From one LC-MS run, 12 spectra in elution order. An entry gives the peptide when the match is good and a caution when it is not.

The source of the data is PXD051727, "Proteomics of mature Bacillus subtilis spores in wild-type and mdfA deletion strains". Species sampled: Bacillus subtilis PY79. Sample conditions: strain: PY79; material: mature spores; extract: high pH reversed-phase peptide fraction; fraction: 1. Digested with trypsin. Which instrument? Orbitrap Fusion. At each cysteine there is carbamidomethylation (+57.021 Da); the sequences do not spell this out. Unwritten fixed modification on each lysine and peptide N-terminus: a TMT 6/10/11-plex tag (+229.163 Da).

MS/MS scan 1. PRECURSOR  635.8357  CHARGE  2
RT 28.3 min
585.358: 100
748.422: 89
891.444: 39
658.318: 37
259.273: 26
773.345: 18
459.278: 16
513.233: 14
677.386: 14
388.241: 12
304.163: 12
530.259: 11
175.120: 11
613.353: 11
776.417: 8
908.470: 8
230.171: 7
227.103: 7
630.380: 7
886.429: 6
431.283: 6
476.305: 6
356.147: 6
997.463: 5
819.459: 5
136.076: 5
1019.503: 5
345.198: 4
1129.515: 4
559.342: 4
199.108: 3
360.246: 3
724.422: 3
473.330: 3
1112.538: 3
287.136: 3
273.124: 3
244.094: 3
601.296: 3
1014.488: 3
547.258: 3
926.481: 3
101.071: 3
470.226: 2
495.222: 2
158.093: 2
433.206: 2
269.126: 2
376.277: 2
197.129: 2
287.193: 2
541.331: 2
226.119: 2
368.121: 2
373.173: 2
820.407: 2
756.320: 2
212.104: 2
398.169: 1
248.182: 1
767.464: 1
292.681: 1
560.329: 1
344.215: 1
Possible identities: unknown

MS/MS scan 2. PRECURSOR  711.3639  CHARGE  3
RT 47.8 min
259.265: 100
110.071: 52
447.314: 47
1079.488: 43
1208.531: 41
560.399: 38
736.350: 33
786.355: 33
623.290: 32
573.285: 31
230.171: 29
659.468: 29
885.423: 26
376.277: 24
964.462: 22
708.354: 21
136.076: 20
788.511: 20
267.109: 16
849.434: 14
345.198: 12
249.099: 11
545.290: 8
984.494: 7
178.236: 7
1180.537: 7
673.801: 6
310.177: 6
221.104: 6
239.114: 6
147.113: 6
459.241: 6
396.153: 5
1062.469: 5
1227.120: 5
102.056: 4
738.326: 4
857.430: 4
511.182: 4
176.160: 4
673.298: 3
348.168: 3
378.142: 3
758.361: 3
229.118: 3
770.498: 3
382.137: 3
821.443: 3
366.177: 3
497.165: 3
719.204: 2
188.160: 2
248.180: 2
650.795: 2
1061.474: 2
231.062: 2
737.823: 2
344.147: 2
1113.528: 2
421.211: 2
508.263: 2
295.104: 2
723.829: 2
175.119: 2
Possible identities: no reliable match
Several fragments fit a peptide of similar m/z: DNNYLDDEHEVIAK/3 at m/z 711.70, with 376.28 y1, 447.31 y2, 459.24 b2, 560.40 y3, 573.29 b3, 659.47 y4, 736.35 b4, 788.51 y5, 849.43 b5, 964.46 b6, 1079.49 b7, 1208.53 b8

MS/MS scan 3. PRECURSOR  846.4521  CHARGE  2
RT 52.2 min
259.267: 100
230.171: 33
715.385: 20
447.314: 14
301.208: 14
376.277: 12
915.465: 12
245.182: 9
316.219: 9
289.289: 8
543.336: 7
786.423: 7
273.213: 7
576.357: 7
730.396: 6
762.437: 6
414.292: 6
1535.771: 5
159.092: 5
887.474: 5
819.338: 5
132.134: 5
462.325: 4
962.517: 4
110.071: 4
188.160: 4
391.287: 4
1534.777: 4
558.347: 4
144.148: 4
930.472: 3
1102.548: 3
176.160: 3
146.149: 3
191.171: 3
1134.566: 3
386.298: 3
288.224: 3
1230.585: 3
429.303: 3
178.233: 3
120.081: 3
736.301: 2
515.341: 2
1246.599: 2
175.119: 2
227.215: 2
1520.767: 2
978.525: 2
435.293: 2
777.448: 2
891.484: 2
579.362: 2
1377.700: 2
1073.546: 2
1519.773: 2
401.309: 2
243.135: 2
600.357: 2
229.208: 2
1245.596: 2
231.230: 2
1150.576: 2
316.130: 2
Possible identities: {"ATLGDNNGTGGEK": "likely, 75%", "other": "long shot, 25%"}
Matched peaks: 230.17 tag ion, 301.21 b1, 376.28 y1, 273.21 a1, 515.34 b3, 891.48 y7, 1073.55 b9

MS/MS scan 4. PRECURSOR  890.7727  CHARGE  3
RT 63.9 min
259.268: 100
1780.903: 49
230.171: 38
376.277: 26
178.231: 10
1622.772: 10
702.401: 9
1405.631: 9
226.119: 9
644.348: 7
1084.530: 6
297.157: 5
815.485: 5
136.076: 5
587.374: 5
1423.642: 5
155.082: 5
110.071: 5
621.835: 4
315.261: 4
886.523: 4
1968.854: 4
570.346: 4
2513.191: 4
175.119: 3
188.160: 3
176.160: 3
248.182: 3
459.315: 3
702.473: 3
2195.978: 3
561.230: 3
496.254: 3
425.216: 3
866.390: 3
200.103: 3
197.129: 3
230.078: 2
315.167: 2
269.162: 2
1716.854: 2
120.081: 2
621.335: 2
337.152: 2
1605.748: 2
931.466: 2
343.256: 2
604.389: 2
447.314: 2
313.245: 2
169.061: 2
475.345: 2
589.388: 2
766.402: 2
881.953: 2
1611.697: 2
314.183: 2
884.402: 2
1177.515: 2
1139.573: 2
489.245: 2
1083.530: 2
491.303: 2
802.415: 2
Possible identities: {"LGEGSAEAEQDQS(+79.97)LEDINVK": "long shot, 30%", "LGEGS(+79.97)AEAEQDQSLEDINVK": "long shot, 20%", "other": "toss-up, 50%"}
Same sequence; the site is what is uncertain.
Matched peaks under the best match: 230.17 tag ion, 376.28 y1, 315.26 a1, 702.47 y4, 2195.98 b18, 343.26 b1, 475.35 y2, 589.39 y3

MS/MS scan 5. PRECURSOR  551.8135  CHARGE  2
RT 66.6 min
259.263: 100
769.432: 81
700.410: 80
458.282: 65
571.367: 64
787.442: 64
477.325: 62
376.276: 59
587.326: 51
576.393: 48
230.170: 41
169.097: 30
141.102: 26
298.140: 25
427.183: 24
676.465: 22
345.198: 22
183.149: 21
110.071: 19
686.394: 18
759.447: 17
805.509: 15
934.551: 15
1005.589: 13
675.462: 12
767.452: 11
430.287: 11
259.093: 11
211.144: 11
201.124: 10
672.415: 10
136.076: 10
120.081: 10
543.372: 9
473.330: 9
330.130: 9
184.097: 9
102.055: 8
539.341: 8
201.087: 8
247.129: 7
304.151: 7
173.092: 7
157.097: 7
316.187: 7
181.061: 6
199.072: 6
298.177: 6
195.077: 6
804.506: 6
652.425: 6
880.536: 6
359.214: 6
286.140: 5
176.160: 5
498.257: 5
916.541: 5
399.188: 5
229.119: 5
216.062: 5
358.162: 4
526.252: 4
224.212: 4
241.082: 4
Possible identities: {"DLIESPLS": "toss-up, 60%", "other": "toss-up, 40%"}
Matched peaks: 769.43 b5-H2O, 700.41 b4, 458.28 b2, 571.37 b3, 787.44 b5, 230.17 tag ion, 345.20 b1, 759.45 a5, 430.29 a2, 201.12 y2-H2O, 672.42 a4, 543.37 a3, 102.06 immonium E, 316.19 y3, 298.18 y3-H2O

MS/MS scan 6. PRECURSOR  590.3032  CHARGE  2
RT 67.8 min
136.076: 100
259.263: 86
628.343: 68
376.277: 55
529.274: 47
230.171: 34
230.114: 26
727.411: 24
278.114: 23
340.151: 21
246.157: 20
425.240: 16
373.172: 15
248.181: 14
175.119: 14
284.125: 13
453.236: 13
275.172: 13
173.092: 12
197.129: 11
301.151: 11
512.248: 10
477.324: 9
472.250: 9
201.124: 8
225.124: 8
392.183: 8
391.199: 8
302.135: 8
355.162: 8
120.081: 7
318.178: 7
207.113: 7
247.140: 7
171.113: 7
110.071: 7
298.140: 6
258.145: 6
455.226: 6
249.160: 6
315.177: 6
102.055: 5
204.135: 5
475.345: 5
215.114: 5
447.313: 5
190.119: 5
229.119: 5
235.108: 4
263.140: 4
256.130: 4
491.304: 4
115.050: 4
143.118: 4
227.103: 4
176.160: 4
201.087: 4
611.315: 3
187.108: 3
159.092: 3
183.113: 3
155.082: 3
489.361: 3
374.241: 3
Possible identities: no peptide assigned

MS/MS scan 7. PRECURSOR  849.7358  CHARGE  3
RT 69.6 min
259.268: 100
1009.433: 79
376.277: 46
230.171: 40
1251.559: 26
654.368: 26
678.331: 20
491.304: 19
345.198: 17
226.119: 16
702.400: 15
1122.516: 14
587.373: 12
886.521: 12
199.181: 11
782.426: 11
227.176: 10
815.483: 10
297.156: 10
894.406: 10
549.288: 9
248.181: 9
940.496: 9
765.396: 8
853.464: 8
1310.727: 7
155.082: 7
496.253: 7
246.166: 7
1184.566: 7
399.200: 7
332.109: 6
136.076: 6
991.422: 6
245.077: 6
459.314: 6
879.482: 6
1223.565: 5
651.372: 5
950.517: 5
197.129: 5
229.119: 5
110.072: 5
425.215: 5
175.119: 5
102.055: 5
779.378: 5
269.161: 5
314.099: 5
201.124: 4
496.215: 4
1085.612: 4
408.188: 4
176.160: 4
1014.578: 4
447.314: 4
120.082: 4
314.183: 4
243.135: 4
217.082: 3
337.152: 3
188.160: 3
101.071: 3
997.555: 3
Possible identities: {"NGFETDDLEIDESAQYDK": "very likely, 90%"}
Calculated monoisotopic mass: 2546.2066 Da
Protein: Sporulation protein YpeB (ypeB, P38490)
Species: Bacillus subtilis
Matched peaks: 376.28 y1, 230.17 tag ion, 654.37 y3, 491.30 y2, 782.43 y4, 940.50 y6, 765.40 y4-NH3, 853.46 y5, 1184.57 y8, 332.11 TDD internal, 136.08 immonium Y, 991.42 b7-NH3, 102.06 immonium E, 314.10 TDD-H2O internal, 120.08 immonium F, 101.07 immonium Q

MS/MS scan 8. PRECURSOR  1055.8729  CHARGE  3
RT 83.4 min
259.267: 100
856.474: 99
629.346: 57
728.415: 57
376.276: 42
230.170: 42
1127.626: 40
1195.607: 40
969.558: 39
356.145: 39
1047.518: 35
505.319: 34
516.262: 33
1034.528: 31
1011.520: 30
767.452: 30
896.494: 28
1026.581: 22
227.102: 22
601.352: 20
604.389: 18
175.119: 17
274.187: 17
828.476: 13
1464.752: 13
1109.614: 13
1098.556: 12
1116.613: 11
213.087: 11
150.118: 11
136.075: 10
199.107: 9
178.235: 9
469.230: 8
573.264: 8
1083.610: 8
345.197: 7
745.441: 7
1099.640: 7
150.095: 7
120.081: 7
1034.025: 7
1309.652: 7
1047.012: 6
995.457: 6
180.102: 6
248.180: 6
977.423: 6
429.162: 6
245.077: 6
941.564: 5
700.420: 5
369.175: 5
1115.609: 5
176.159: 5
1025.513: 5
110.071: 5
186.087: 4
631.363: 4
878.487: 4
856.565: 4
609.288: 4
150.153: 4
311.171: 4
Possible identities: unassigned

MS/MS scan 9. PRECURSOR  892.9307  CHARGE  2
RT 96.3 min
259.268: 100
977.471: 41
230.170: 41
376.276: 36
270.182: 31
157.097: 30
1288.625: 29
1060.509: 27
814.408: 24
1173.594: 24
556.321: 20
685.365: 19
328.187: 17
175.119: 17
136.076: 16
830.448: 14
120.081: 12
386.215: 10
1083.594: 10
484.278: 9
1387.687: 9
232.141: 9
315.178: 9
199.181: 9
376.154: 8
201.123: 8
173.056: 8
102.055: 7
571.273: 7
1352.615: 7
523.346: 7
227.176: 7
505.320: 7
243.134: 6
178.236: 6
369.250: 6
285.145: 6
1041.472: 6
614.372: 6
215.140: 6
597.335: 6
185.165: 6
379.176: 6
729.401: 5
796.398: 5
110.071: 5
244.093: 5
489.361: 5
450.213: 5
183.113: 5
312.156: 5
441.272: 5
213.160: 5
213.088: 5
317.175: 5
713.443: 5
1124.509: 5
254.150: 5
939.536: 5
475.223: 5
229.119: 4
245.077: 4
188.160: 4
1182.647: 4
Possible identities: no reliable match

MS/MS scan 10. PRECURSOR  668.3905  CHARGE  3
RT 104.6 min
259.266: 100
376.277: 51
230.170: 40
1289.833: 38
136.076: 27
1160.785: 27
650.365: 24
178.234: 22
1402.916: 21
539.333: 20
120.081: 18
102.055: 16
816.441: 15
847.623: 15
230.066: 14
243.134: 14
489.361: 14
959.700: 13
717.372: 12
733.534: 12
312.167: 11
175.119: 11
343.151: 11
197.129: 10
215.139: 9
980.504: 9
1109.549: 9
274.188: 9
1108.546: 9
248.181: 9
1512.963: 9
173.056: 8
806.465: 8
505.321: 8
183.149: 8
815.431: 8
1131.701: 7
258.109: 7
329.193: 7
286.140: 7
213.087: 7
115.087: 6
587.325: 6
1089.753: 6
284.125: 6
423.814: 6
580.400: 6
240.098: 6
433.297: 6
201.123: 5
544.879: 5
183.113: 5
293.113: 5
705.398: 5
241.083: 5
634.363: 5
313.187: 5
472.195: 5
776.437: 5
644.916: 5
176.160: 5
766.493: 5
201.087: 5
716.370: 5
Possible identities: no peptide assigned

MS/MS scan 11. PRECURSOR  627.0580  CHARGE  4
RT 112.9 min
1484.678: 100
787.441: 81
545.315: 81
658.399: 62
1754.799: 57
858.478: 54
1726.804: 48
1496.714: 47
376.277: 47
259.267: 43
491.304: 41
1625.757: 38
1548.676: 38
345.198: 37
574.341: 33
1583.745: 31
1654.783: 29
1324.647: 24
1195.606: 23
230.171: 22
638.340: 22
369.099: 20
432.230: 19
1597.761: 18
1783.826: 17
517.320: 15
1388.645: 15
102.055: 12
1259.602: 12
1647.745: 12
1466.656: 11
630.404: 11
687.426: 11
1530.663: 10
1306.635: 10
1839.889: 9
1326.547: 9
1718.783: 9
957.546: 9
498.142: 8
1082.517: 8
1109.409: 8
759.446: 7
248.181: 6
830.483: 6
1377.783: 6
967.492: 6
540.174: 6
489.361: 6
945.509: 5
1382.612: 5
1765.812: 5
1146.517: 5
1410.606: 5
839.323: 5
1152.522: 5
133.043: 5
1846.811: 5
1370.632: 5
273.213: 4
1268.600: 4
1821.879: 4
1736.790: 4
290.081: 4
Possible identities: unassigned

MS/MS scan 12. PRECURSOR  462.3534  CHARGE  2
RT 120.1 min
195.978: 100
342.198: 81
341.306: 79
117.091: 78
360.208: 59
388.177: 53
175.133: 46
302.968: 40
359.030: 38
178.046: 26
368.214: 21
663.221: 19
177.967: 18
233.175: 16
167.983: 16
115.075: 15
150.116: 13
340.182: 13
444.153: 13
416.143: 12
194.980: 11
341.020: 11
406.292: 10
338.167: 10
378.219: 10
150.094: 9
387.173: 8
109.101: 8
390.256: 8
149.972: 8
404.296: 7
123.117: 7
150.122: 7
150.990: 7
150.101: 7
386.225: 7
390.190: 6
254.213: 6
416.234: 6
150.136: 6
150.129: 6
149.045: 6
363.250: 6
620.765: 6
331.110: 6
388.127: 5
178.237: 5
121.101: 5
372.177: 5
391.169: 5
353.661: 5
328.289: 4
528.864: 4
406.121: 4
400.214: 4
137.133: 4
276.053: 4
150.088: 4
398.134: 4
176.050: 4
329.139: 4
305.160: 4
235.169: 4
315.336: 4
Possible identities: unassigned